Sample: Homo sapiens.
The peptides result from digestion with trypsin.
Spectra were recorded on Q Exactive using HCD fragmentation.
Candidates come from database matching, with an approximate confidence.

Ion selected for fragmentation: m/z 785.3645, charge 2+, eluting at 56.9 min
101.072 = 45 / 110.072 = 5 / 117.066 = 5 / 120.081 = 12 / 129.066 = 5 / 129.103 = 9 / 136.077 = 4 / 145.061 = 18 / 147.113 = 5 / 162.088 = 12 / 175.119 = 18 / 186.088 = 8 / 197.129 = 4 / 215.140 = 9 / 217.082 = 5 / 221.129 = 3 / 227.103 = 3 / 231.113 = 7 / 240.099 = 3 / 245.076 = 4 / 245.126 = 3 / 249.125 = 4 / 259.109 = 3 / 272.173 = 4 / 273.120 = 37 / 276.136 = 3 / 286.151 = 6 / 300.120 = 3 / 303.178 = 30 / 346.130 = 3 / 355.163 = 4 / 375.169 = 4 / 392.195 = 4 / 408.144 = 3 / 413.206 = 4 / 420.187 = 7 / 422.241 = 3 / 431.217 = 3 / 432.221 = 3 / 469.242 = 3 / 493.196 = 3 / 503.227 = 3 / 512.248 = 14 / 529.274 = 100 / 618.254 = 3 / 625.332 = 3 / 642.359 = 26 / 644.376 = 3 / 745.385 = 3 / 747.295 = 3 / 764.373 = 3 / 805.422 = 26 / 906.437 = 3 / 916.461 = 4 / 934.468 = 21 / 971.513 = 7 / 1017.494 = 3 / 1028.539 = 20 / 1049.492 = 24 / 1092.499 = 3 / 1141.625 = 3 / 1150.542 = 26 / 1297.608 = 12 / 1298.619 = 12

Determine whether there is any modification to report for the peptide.
Negative.

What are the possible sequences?
1. SGQFTDEYLPEQR [0.99]

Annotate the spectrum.
101.072 (immonium Q); 117.066 (a2); 120.081 (immonium F); 136.077 (immonium Y); 145.061 (b2); 175.119 (y1); 186.088 (GQ internal); 217.082 (TD internal); 221.129 (FT-CO internal); 227.103 (PE internal); 231.113 (FT-H2O internal); 245.076 (DE internal); 245.126 (a3); 249.125 (FT internal); 273.120 (b3); 276.136 (QF internal); 286.151 (y2-NH3); 303.178 (y2); 355.163 (PEQ internal); 392.195 (a4); 408.144 (DEY internal); 420.187 (b4); 432.221 (y3); 493.196 (FTDE internal); 503.227 (b5-H2O); 512.248 (y4-NH3); 529.274 (y4); 618.254 (b6-H2O); 625.332 (y5-NH3); 642.359 (y5); 747.295 (b7-H2O); 805.422 (y6); 916.461 (y7-H2O); 934.468 (y7); 1049.492 (y8); 1150.542 (y9); 1297.608 (y10); 1298.619 (y10 13C)